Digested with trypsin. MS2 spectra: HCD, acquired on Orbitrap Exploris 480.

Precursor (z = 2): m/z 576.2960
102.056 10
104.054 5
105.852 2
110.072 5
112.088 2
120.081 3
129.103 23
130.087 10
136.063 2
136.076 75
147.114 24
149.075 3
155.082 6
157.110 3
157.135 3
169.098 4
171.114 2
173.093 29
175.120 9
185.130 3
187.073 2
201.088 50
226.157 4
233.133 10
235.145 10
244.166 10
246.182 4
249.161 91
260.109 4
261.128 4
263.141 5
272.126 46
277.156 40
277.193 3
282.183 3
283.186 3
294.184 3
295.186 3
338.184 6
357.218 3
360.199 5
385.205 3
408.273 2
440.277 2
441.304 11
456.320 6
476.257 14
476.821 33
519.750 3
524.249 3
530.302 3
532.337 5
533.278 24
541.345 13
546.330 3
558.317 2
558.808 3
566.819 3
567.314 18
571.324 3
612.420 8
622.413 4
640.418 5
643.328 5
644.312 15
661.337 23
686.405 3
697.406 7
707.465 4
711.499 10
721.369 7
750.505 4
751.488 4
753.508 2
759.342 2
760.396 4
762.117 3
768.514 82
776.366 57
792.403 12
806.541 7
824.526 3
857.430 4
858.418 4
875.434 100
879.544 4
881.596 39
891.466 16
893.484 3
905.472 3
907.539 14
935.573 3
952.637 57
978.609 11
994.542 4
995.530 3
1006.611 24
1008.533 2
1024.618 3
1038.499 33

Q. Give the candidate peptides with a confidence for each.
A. IYVDQGPTMK
Assignment confidence: very strong

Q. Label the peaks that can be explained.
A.
104.054	immonium M
129.103	y1-H2O
130.087	y1-NH3
136.076	immonium Y
147.114	y1
155.082	internal GP
235.145	internal YV-CO
249.161	a2
261.128	y2-NH3
263.141	internal YV
277.156	b2
476.257	y4
519.750	y9++
533.278	y5
643.328	y6-H2O
644.312	y6-NH3
661.337	y6
759.342	y7-NH3
776.366	y7
857.430	y8-H2O
875.434	y8
1038.499	y9
Another precursor seems to contribute: AEALGVRPLVK (2+, m/z 576.86): b2 201.088, y2 246.182, b3 272.126, y4 456.320, y5 612.420, b7 697.406, y7 768.514, y8 881.596, b9 907.539, y9 952.637, b10 1006.611